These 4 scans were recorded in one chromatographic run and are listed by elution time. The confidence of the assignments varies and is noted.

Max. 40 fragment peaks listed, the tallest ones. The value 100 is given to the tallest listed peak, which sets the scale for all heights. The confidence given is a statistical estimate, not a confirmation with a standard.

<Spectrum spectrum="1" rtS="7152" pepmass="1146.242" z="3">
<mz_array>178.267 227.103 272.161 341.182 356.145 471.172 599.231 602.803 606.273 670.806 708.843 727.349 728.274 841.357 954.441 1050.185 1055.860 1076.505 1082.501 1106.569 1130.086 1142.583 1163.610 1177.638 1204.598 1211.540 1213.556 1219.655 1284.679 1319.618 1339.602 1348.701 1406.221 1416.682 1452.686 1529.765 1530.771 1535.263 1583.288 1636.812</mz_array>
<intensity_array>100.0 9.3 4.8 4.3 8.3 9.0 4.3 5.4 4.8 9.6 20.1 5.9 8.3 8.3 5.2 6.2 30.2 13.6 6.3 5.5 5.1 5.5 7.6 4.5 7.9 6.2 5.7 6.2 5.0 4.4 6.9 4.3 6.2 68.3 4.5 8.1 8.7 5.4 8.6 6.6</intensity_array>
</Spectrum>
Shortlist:
#1 TGIPEEDQELLQEAGLALIPDKPATQC(+57.02)ISDGK (probable, 90%)
Fragment ions:
- b3, 272.161
- int. PDK, 341.182
- int. PEE, 356.145
- int. PEED, 471.172
- int. PEEDQ, 599.231
- y11^2, 602.803
- y13^2, 708.843
- int. PEEDQE, 728.274
- y29^3, 1055.860
- y10, 1076.505
- y21^2, 1106.569
- y11, 1204.598
- y23^2, 1219.655
- y12, 1319.618
- y13, 1416.682
- y14, 1529.765
- y14+i, 1530.771
- y29^2, 1583.288
- b31-H2O^2, 1636.812

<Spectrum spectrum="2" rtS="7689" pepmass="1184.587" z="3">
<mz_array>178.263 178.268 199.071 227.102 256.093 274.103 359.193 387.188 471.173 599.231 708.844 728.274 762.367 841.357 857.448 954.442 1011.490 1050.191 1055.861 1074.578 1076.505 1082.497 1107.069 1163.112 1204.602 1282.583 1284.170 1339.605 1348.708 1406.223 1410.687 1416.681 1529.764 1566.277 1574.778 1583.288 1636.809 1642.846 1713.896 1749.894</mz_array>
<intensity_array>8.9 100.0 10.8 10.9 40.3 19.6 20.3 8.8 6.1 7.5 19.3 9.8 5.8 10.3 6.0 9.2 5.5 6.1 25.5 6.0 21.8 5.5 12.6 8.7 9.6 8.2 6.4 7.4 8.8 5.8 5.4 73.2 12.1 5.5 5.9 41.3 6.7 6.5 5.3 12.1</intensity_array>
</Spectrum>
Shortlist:
#1 DTGIPEEDQELLQEAGLALIPDKPATQC(+57.02)ISDGK (probable, 90%)
Fragment ions:
- b2-H2O, 199.071
- int. PE, 227.102
- b3-H2O, 256.093
- b3, 274.103
- a4, 359.193
- b4, 387.188
- int. PEED, 471.173
- int. PEEDQ, 599.231
- y13^2, 708.844
- int. PEEDQE, 728.274
- y16^2, 857.448
- y10, 1076.505
- y22^2, 1163.112
- y11, 1204.602
- y24^2, 1284.170
- y13, 1416.681
- y14, 1529.764
- y29-NH3^2, 1574.778
- y29^2, 1583.288
- y15, 1642.846
- y16, 1713.896

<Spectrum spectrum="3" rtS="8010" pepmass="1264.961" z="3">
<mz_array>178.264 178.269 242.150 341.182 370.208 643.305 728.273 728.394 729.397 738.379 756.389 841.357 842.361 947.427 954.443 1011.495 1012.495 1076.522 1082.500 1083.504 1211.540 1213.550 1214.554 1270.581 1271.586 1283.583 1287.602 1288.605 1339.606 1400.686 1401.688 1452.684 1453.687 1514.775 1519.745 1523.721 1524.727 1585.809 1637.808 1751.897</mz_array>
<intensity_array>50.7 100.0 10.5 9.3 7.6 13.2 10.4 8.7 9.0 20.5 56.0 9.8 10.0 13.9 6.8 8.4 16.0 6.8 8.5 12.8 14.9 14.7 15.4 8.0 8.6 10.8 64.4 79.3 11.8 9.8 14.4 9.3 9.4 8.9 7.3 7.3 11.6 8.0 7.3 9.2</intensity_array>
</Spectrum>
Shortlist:
#1 IQQDTGIPEEDQELLQEAGLALIPDKPATQC(+57.02)ISDG (probable, 90%)
Fragment ions:
- b2, 242.150
- b3, 370.208
- b6, 643.305
- b7-H2O, 738.379
- b7, 756.389
- y10, 1076.522
- y12-H2O, 1270.581
- y12-NH3, 1271.586
- y12, 1288.605
- y13, 1401.688
- y14, 1514.775
- y15, 1585.809

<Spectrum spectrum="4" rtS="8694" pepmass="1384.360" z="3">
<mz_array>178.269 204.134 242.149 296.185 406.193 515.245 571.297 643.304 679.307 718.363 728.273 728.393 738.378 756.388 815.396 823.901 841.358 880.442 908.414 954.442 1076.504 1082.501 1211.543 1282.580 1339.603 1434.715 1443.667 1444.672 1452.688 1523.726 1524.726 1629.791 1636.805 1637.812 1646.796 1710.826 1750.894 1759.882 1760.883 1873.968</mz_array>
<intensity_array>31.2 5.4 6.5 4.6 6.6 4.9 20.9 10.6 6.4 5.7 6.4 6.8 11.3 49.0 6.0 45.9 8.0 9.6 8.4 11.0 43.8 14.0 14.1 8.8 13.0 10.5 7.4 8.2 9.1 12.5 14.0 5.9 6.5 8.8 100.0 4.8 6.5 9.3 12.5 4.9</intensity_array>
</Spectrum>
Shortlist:
#1 ARIQQDTGIPEEDQELLQEAGLALIPDKPATQC(+57.02)ISDGK via the M+3 peak (unlikely, 30%)
#2 ARIQQDTGIPEEDQELLQ(+0.98)EAGLALIPDKPATQC(+57.02)ISDGK via the M+2 peak (unlikely, 10%)
#3 ARIQ(+0.98)QDTGIPEEDQELLQEAGLALIPDKPATQC(+57.02)ISDGK via the M+2 peak (unlikely, 5%)
#4 ARIQQDTGIPEEDQ(+0.98)ELLQEAGLALIPDKPATQC(+57.02)ISDGK via the M+2 peak (unlikely, 5%)
Fragment ions, taking the likeliest candidate:
- y2, 204.134
- int. AGL, 242.149
- y4, 406.193
- y6, 679.307
- int. PEEDQE, 728.273
- y8, 908.414
- y10, 1076.504

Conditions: The specimen is from Homo sapiens. Crosslinking mass spectrometry was used to map how the IKKbeta kinase docks to a peptide from the disordered C-terminal region of IkBalpha that carries a YDDX motif. Monomeric IKKbeta mixed with the IkB peptide was crosslinked with either EDC or BS3, in replicates. Sample conditions: material: recombinant IKKbeta with IkBalpha peptide. Digestion enzyme: trypsin. Run on Orbitrap Fusion Lumos.